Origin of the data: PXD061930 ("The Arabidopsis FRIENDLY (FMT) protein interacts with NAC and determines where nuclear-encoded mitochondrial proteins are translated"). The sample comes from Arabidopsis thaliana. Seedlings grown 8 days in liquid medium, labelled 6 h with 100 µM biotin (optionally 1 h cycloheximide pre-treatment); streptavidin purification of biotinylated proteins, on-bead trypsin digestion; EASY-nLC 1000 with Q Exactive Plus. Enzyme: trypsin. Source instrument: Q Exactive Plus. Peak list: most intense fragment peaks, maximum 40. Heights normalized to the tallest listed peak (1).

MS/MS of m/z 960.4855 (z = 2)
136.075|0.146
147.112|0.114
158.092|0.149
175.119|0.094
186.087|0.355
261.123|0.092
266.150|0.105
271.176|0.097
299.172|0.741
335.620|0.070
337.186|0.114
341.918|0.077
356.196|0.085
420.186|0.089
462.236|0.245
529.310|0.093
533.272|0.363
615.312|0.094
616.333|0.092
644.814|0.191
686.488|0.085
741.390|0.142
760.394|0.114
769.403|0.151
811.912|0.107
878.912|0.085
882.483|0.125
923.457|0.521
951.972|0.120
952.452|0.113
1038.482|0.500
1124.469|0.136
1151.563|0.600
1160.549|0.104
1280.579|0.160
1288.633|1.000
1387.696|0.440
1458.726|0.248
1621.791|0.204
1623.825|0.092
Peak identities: 175.12 is y1 | 529.31 is y5 | 616.33 is y6 | 760.39 is y8 | 923.46 is y9 | 1038.48 is y10 | 1151.56 is y11 | 1288.63 is y12 | 644.81 is y12^2+ | 1387.70 is y13 | 1458.73 is y14 | 1621.79 is y15 | 186.09 is b2 | 299.17 is b3 | 462.24 is b4 | 533.27 is b5 | 769.40 is b7 | 882.48 is b8 | 615.31 is b6-NH3 | 158.09 is a2 | 271.18 is a3 | 951.97 is parent-NH3^2+ | 136.08 is imm Y
Proposed peptides: {"NALYAVHLDYGSSPVGTR": 0.99}
Formula: C85H130N24O27; Intensity explained: 79%; Neutral mass: 1918.956 Da; Order not fixed by the main ion series: N1-A2, G11-S12, P14-T17